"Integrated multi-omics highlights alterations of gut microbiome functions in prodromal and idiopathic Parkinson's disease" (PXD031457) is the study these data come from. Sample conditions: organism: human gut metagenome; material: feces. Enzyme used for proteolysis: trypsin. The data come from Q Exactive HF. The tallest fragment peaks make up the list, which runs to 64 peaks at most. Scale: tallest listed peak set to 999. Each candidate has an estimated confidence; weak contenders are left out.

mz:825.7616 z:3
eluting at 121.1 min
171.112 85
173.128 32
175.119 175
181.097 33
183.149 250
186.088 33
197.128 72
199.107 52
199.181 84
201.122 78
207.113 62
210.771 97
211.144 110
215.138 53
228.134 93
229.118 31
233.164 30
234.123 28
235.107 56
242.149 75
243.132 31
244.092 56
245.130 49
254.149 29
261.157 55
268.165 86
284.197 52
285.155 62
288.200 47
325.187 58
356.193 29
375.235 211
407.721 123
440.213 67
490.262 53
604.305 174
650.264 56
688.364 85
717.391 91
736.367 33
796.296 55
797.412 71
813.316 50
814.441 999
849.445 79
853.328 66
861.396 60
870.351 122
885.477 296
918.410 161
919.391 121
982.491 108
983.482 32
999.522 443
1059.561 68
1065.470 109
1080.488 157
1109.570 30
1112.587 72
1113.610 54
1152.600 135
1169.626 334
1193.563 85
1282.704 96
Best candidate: MGNFEAYGPILLGLNAPINDLSR (99%)
Mods: none
Chemical formula: C111H175N29O33S
Matched intensity: 75%
Cleavages seen: 14 of 22
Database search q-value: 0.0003
Order not shown by the fragments: M1-A6, P9-I10, G13-L14, L21-S22
Peak assignments: int. LG (171.11), int. LS-CO (173.13), y1 (175.12), int. PI-CO (183.15), int. NA (186.09), int. LS (201.12), int. AY-CO (207.11), int. PI (211.14), int. LN (228.13), int. DL (229.12), int. AY (235.11), int. GPI (268.17), int. LLG (284.20), int. GLN (285.16), int. PIN (325.19), int. GLNA (356.19), y3 (375.24), y7²⁺ (407.72), int. PIND (440.21), y4 (490.26), y5 (604.31), b6 (650.26), y6 (717.39), b7-NH3 (796.30), y7-NH3 (797.41), b7 (813.32), y7 (814.44), b8-NH3 (853.33), b8 (870.35), y8 (885.48), y9-NH3 (982.49), y9 (999.52), b10 (1080.49), y11-NH3 (1152.60), y11 (1169.63), b11 (1193.56), y12 (1282.70)